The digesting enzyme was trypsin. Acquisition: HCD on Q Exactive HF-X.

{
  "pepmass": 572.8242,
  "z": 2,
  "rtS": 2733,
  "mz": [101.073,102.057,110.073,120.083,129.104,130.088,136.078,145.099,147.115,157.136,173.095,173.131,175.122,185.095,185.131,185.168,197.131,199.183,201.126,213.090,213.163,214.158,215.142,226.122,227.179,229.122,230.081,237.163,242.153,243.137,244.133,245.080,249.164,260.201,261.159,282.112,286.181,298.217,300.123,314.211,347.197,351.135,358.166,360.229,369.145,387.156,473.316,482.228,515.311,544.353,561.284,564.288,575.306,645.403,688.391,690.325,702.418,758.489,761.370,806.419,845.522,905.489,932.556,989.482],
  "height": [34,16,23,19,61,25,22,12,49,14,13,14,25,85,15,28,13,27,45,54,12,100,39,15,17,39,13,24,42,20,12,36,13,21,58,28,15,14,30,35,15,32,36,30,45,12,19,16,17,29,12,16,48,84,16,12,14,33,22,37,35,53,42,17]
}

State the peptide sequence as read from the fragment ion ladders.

Given a precursor m/z of 572.8242 and a charge of 2+, the neutral mass equals 1143.634 Da.

Stepping through the y ions from the C-terminus, beginning from water plus a proton (19.018):
y1 147.115: +128.097 = K
y2 261.159: +114.044 = N
y3 360.229: +99.070 = V
y4 473.316: +113.087 = L/I
y5 544.353: +71.037 = A
y6 645.403: +101.050 = T
y7 758.489: +113.086 = L/I
y8 845.522: +87.033 = S
y9 932.556: +87.034 = S
Intact peptide (MH+) less the final y ion: 212.09 = a gap consistent with D + P

b series read N-terminus first; origin at a proton (1.007):
b2 213.090: +212.083 = a gap consistent with D + P
b3 300.123: +87.033 = S
b4 387.156: +87.033 = S

Partial sequence: <gap 212.083>SSLTALVNK. Leu and Ile weigh the same, so both are written L.

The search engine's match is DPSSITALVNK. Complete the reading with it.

212.083 = DP (calculated 212.080)
Its calculated mass is 1143.614 Da, and the precursor gives 1143.634.

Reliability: high
Marked peaks:
  185.095 a2
  645.403 y6
  129.104 y1-18
  261.159 y2
  213.090 b2
  147.115 y1
  369.145 b4-18
  932.556 y9
  845.522 y8
  758.489 y7
  300.123 b3
  360.229 y3
  544.353 y5
  282.112 b3-18
  130.088 y1-17
  473.316 y4
  515.311 y10^2
  482.228 b5-18
  286.181 internal ITA
  387.156 b4
  244.133 y2-17